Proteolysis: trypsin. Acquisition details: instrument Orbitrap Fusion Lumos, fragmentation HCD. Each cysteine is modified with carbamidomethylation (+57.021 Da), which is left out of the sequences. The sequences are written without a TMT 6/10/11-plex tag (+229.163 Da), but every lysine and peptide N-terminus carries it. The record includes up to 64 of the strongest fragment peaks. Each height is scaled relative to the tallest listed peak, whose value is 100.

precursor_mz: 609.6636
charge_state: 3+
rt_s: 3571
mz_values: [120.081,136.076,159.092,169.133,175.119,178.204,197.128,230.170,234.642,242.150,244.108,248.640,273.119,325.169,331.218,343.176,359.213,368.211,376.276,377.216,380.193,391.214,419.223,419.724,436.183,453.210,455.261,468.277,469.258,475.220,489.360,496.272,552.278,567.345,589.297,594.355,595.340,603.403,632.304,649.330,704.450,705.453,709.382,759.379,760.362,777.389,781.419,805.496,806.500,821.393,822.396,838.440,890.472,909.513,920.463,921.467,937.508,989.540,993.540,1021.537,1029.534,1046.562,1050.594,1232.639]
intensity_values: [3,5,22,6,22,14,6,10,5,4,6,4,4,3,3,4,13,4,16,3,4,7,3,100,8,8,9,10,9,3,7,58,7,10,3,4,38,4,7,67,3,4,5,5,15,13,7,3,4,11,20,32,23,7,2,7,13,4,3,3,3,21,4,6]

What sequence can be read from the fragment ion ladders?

The precursor m/z of 609.6636 at charge 3+ translates to a neutral mass of 1825.969 Da.

Series: y; read from: C-terminus; start: water plus a proton (19.018):
y1 175.119: +156.101 = R
y3 453.210: +278.091 = perhaps D + Y, or F + M, or M + M(+15.99) (order unknown)
y4 552.278: +99.068 = V
y5 649.330: +97.052 = P
y6 777.389: +128.059 = Q
y7 890.472: +113.083 = L/I
y8 989.540: +99.068 = V
y9 1046.562: +57.022 = G
y10 1232.639: +186.077 = W
From the final y ion to the full peptide (MH+): 594.34 = residues left unassigned

With a proton (1.007) as the starting point, the b ladder from the N-terminus reads:
b1 359.213: +358.206 = E with the terminal +229.16
b2 496.272: +137.059 = H
b3 595.340: +99.068 = V
b4 781.419: +186.079 = W
b5 838.440: +57.021 = G
b6 937.508: +99.068 = V
b7 1050.594: +113.086 = L/I

These steps get as far as EHVWGVLQPV{278.091}R, leaving the gaps open. Each L may be isoleucine.

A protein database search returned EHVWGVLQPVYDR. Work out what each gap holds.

278.091 = YD (calculated 278.090)
Total: 1825.968 Da calculated, 1825.969 Da from the precursor.

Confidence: secure
Ions assigned: immonium Y (136.076), immonium W (159.092), internal PV-CO (169.133), y1 (175.119), internal PV (197.128), tag ion (230.170), internal LQ (242.150), internal WG (244.108), b2^2 (248.640), y2-NH3 (273.119), y5^2 (325.169), a1 (331.218), internal VWG (343.176), b1 (359.213), y6-H2O^2 (380.193), b4^2 (391.214), b5^2 (419.724), y3-NH3 (436.183), y3 (453.210), a2 (468.277), b6^2 (469.258), internal PVYD (475.220), b2 (496.272), y4 (552.278), a3 (567.345), b3 (595.340), y5-NH3 (632.304), y5 (649.330), y6-H2O (759.379), y6-NH3 (760.362), y6 (777.389), b4 (781.419), b5 (838.440), y7 (890.472), a6 (909.513), b6 (937.508), y8 (989.540), y9-NH3 (1029.534), y9 (1046.562), b7 (1050.594), y10 (1232.639)